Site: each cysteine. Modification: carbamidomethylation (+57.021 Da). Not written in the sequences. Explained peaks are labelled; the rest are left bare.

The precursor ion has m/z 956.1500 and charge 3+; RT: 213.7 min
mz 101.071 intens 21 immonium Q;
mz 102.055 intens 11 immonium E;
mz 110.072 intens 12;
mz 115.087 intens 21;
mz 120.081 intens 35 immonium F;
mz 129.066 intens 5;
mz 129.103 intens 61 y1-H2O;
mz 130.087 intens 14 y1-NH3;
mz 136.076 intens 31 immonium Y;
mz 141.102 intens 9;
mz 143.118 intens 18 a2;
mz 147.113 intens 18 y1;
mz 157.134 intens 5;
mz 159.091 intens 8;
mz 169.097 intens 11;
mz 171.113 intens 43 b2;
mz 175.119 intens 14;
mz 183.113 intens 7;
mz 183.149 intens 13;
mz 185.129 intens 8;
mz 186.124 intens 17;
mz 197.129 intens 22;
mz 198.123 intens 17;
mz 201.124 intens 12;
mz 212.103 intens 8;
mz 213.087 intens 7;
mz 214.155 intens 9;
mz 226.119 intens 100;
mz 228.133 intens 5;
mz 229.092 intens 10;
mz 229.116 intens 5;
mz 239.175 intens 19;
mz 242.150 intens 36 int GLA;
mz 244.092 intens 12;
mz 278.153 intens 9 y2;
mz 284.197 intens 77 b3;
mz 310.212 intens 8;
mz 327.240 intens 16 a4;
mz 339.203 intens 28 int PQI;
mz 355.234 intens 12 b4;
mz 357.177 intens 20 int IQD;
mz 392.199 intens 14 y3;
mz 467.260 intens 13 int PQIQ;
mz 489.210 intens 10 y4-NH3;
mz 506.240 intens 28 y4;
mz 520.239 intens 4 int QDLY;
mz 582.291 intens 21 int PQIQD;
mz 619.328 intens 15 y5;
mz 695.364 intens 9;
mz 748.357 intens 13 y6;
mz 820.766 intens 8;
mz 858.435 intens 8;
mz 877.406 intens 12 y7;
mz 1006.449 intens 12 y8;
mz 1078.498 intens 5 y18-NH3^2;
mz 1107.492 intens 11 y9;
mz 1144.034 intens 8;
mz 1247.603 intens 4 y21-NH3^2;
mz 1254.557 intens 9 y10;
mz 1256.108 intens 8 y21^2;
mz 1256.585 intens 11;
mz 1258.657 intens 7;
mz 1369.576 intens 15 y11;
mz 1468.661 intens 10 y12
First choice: LGLAPQIQDLYGKVDFTEEEINNMK picked at isotope +1 (prob. 0.90)
Chemical formula: C127H201N31O42S
Intensity explained: 61%
Source protein: Ras GTPase-activating-like protein IQGAP1 (IQGAP1, P46940)
Protein's organism: Homo sapiens
Order taken from the database: L1-G2, P5-K13

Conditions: The sample is from Homo sapiens. Breast tumor biopsy proteomes were interpreted against reference proteome profiles of primary mammary fibroblasts (quiescent, TGFβ- or IL-1β-treated) and of a breast carcinoma cell line. This dataset holds the reference profile of untreated ZR-75-1 breast cancer cells, cytoplasmic fraction, analysed by label-free shotgun proteomics. Conditions of this sample: strain: ZR-75-1; material: cultured breast cancer cells; health: breast carcinoma cell line; method: label-free LC-MS/MS, Q Exactive. Digestion enzyme: trypsin. Tandem mass spectra were obtained by HCD.